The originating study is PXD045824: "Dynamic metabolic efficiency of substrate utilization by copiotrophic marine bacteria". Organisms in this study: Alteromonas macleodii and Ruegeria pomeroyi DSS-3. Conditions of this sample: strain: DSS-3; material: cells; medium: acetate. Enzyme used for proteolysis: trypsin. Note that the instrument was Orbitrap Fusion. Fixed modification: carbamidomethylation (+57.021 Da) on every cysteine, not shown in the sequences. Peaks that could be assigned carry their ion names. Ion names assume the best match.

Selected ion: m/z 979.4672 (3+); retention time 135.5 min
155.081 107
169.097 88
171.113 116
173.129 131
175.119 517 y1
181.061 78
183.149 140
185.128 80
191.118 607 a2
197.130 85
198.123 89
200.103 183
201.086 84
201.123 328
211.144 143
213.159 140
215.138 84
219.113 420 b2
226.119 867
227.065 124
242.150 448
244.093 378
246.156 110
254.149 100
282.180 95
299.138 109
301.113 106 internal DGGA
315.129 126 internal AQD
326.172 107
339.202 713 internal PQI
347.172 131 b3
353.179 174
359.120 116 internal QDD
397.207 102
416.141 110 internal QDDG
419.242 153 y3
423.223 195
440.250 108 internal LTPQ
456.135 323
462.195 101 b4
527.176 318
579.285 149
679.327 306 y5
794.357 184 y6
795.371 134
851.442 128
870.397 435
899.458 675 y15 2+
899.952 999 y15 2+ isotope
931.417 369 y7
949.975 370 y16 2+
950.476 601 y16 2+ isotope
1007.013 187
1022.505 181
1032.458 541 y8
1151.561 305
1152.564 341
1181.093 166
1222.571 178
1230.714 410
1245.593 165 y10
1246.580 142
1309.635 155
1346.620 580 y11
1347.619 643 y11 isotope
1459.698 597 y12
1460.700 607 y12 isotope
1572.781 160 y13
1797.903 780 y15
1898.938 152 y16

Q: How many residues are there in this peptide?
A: 26 amino acid residues.

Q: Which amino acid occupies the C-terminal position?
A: It is arginine (R).

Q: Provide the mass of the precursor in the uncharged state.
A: Mass (neutral) 2935.380 Da, computed as (m/z − 1.00728) × 3.

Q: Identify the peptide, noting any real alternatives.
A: FAQDDGGAYLTPQILTNVTHDMEIMR 99%